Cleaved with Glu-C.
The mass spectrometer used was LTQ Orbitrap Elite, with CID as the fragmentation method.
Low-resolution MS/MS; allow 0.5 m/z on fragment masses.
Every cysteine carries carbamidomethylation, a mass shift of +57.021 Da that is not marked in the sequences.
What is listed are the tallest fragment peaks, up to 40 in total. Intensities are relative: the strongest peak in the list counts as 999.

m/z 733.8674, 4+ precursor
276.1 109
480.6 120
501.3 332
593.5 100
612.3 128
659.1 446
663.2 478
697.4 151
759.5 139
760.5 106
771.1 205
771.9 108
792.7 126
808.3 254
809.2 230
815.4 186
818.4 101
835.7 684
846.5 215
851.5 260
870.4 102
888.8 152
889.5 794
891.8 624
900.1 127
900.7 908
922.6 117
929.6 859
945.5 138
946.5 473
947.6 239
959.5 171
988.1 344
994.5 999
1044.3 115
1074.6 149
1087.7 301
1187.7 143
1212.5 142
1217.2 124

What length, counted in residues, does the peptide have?
The peptide is 25 residues long.

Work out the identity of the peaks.
mz,ion
276.1,y2
501.3,y4
612.3,y5-H2O
663.2,y17^3
759.5,y6
771.1,y20^3
808.3,b14^2
815.4,y14^2
846.5,y7
888.8,y15^2
945.5,y16^2
946.5,b8
947.6,b8 M+1
959.5,y8
994.5,y17^2
1044.3,b18^2
1074.6,y9
1087.7,b19^2
1187.7,y10
1212.5,y21^2

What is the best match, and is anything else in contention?
AYFKIHGEPLFSSHMLDLSEEPKKE [99%]

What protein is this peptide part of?
Fructose-bisphosphate aldolase (fba1, P36580), residues 127 to 151.

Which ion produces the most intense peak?
m/z 994.5 is labelled y17^2, which refers to the last 17 residues (PLFSSHMLDLSEEPKKE), charge 2+.

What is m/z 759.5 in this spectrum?
For m/z 759.5, the assignment is y6: the last 6 residues (EEPKKE), charge 1+.